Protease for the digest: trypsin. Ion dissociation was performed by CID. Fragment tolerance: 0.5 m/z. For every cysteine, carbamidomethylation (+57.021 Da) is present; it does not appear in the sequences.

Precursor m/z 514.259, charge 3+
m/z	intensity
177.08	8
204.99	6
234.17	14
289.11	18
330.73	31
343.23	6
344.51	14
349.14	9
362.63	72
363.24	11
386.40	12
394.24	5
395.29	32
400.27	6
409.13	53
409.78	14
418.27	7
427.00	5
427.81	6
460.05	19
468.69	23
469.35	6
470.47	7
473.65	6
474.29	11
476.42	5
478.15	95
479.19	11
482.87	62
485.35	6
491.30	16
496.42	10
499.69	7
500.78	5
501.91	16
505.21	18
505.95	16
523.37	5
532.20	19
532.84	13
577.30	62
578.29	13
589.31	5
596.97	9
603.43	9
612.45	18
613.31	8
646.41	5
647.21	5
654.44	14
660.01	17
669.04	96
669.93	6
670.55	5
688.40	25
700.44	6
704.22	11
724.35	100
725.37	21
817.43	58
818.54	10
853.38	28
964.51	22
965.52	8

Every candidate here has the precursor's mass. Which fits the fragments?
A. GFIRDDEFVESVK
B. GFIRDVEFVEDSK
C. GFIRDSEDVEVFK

GFIRDVEFVEDSK, candidate B. Matching the b and y ions to the spectrum gives 7 for A, 24 for B and 6 for C.

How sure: very high
Peak annotations: 724.35 [y6], 669.04 [y11++], 478.15 [y4], 362.63 [y6++], 482.87 [b8++], 577.30 [y5], 817.43 [b7], 409.13 [b7++], 853.38 [y7], 688.40 [b6], 964.51 [b8], 725.37 [y6 M+1], 532.20 [b9++], 289.11 [y5++], 612.45 [y10++], 660.01 [y11-H2O++], 654.44 [b11++], 234.17 [y2], 578.29 [y5 M+1], 479.19 [y4 M+1], 474.29 [b4], 818.54 [b7 M+1], 603.43 [y10-H2O++], 596.97 [b10++], 349.14 [y3], 965.52 [b8 M+1], 177.08 [a2], 418.27 [y7-H2O++], 400.27 [b7-H2O++], 204.99 [b2], 589.31 [b5], 523.37 [b9-H2O++]